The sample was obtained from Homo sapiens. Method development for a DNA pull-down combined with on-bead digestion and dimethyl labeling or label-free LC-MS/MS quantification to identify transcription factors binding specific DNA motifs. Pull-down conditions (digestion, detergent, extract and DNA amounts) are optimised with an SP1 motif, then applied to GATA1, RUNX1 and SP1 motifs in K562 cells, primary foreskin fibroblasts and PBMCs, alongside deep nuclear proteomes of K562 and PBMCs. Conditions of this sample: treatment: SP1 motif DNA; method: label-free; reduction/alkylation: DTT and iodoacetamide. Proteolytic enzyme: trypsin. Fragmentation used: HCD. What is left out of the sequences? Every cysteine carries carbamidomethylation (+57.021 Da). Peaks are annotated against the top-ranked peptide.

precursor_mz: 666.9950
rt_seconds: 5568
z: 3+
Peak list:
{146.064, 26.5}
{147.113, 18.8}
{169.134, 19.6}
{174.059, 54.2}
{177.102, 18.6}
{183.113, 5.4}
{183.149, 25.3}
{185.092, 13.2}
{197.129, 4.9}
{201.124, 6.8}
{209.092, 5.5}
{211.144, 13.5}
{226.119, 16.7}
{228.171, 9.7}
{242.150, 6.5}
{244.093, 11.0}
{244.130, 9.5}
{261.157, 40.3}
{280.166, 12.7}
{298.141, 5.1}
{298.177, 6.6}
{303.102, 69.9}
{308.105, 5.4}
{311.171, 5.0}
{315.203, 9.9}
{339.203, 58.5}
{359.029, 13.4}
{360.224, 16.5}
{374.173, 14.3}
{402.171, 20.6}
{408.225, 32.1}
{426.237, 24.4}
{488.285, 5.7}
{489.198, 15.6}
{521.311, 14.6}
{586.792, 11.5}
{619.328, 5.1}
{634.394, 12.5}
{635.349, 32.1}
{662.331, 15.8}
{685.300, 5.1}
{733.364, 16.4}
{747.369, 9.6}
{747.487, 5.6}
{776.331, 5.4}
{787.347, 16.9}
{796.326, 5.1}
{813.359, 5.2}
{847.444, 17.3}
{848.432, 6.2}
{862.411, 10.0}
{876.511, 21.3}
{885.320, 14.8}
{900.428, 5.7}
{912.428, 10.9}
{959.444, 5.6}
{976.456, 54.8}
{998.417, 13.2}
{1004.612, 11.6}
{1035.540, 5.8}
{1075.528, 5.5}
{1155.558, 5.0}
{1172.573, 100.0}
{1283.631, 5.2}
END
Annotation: 147.11 -> y1+ | 261.16 -> y2+ | 360.22 -> y3+ | 488.29 -> y4+ | 619.33 -> y5+ | 733.36 -> y6+ | 862.41 -> y7+ | 976.46 -> y8+ | 1075.53 -> y9+ | 1172.57 -> y10+ | 586.79 -> y10++ | 174.06 -> b1+ | 303.10 -> b2+ | 402.17 -> b3+ | 489.20 -> b4+ | 244.13 -> y2-NH3+ | 1155.56 -> y10-NH3+ | 747.37 -> y13-NH3++ | 146.06 -> a1+ | 374.17 -> a3+ | 169.13 -> internal-PV-CO | 183.15 -> internal-PL-CO | 185.09 -> internal-SP | 197.13 -> internal-PV | 211.14 -> internal-PL | 226.12 -> internal-QP | 242.15 -> internal-LQ | 244.09 -> internal-NE | 280.17 -> internal-SPL-H2O | 298.18 -> internal-SPL | 311.17 -> internal-PVN | 339.20 -> internal-PLQ | 426.24 -> internal-SPLQ | 685.30 -> internal-PVNENM
Peptide call: [+42.0106]-MEVSPLQPVNENMQVNK
Match confidence: confident, 99%
Modifications: acetylation on the N-terminus | Elemental formula: C84H139N23O29S2 | Calculated mass: 1997.9550 Da | Precursor error: +4.1 ppm | Observed mass: 1997.963 Da | Stretches of unproven order: P5-Q7